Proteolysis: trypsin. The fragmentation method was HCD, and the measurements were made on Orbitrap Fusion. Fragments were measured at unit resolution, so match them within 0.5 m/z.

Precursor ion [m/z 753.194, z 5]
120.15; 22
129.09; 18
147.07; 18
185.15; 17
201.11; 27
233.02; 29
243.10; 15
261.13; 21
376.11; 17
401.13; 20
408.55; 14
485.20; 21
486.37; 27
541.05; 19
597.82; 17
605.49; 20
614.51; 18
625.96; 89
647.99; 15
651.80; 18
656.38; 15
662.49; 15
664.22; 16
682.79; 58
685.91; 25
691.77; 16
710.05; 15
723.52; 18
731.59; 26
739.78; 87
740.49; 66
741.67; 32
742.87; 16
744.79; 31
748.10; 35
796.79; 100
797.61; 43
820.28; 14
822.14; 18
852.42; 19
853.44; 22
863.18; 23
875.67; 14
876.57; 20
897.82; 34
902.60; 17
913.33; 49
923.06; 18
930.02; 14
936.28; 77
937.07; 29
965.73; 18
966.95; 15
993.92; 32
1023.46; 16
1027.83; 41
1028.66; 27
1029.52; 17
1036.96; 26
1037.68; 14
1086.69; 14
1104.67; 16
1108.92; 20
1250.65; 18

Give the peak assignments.
  614.51 y6
  965.73 y9
  597.82 y11²⁺
  682.79 y13²⁺
  739.78 b6
  796.79 b7
  822.14 b14²⁺
  936.28 b16²⁺
  1036.96 b18²⁺
  691.77 b18³⁺
  1027.83 b18-H2O²⁺
  120.15 F immonium
  797.61 b7 iso1

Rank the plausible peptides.
- IFVEHLGEAIFRDDLDNSVLDLGDLLTHEGPALK (99%)

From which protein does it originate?
Ornithine decarboxylase (TK0001_5196, A0A2N9AWR7), residues 178 to 211 (other genes whose proteins hold it: 1).

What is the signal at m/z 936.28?
The ion b16²⁺ gives the peak at m/z 936.28; it corresponds to the first 16 residues (IFVEHLGEAIFRDDLD), charge 2+.

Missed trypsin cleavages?
1 skipped, after R12.